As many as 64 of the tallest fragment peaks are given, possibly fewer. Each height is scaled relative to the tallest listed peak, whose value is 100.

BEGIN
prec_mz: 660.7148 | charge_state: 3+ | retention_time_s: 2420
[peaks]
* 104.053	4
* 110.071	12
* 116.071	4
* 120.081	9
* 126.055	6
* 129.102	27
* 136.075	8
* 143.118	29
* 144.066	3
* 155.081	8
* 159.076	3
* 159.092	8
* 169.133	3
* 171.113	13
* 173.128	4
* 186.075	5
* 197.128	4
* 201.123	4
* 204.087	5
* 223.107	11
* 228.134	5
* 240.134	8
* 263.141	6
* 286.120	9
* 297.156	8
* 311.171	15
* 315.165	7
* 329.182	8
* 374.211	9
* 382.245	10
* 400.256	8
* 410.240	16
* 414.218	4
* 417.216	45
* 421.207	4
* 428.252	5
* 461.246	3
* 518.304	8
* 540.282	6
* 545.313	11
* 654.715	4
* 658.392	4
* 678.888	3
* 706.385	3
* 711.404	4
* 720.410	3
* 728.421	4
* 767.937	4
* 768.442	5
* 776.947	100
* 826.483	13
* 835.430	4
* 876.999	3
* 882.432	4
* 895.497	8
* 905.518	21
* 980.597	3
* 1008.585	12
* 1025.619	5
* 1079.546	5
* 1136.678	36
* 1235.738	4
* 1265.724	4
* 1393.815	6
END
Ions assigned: {"Imm-M": 104.05, "a2+": 143.12, "internal-PG": 155.08, "internal-GT": 159.08, "internal-VP-CO": 169.13, "b2+": 171.11, "internal-TV-CO": 173.13, "internal-VP": 197.13, "internal-TV": 201.12, "b3+": 228.13, "y2+": 263.14, "internal-PGM": 286.12, "b4-H2O+": 311.17, "b4+": 329.18, "a5+": 400.26, "b5-H2O+": 410.24, "internal-KPGM": 414.22, "y4+": 417.22, "b5+": 428.25, "y5+": 545.31, "p-H2O+++": 654.72, "y6+": 658.39, "y13++": 678.89, "y14++": 728.42, "y15-H2O++": 767.94, "y15-NH3++": 768.44, "y15++": 776.95, "y16++": 826.48, "y17++": 877.00, "y18++": 905.52}
Best candidate: GIGTVPVGRVETGVIKPGML
Confidence in the match: 0.99
Other contenders: none
Theoretical neutral mass: 1979.1238 Da
Error: -0.6 ppm
Share of listed intensity explained: 58%
Source protein: Elongation factor 1-alpha (LOC103514985, A0A1S3DCE5)
Location: 258-277
Species: Diaphorina citri

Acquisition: Taxon: Diaphorina citri. The study develops methods to extract endogenous peptides from the Asian citrus psyllid, the insect vector of the bacteria causing Huanglongbing, and describes its native peptidome with a focus on candidate neuropeptides. Phenol, chloroform/methanol and TCA/acetone extraction methods were compared. The workflow contained no protease digestion step. Spectra were acquired on Orbitrap Fusion Lumos.